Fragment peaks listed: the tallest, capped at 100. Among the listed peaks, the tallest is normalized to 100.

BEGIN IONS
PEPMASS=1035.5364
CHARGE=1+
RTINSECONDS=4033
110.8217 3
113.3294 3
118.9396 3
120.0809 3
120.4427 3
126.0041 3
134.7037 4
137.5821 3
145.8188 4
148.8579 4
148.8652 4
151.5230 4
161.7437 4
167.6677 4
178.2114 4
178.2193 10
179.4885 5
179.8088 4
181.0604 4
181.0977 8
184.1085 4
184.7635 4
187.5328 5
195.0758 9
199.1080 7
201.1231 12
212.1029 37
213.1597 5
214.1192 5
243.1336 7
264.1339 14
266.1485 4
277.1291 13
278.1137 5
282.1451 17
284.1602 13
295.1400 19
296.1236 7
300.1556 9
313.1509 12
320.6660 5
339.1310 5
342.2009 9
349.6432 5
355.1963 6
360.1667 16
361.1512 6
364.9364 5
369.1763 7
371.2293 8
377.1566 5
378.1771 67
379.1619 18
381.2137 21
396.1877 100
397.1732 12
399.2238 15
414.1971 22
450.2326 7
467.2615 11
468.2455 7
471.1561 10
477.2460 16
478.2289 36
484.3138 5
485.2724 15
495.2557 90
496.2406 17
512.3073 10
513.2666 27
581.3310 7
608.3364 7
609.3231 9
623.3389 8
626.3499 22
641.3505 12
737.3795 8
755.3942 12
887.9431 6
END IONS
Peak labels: {"212.1029": "b2", "313.1509": "b3", "414.1971": "b4", "513.2666": "b5", "626.3499": "b6", "755.3942": "b7", "396.1877": "b4-H2O", "397.1732": "b4-NH3", "495.2557": "b5-H2O", "496.2406": "b5-NH3", "608.3364": "b6-H2O", "609.3231": "b6-NH3", "737.3795": "b7-H2O", "184.1085": "a2", "485.2724": "a5", "282.1451": "int(PTT-H2O)", "300.1556": "int(PTT)", "342.2009": "int(VIE)", "399.2238": "int(PTTV)", "512.3073": "int(PTTVI)", "641.3505": "int(PTTVIE)"}
Proposed sequence: NPTTVIEVY
Conf.: 0.99
Mods: none
Formula: C47H74N10O16
Calculated mass: 1034.5284 Da
Matched intensity: 48%
Backbone bonds with an ion: 6 of 8
Source protein: Interferon-induced transmembrane protein 10 (IFITM10, A6NMD0)
Protein positions: 136-144
Taxon: Homo sapiens
Neutral mass: 1034.529 Da

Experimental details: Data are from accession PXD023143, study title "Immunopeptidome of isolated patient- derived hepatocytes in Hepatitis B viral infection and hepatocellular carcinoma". The sample was obtained from Homo sapiens. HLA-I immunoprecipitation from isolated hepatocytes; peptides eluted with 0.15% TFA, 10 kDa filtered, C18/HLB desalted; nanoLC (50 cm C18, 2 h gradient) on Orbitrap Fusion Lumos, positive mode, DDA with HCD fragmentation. Sample details: extract: HLA-I bound peptides (immunoprecipitation). No protease was added before measurement. MS instrument: Orbitrap Fusion Lumos | fragmentation: HCD.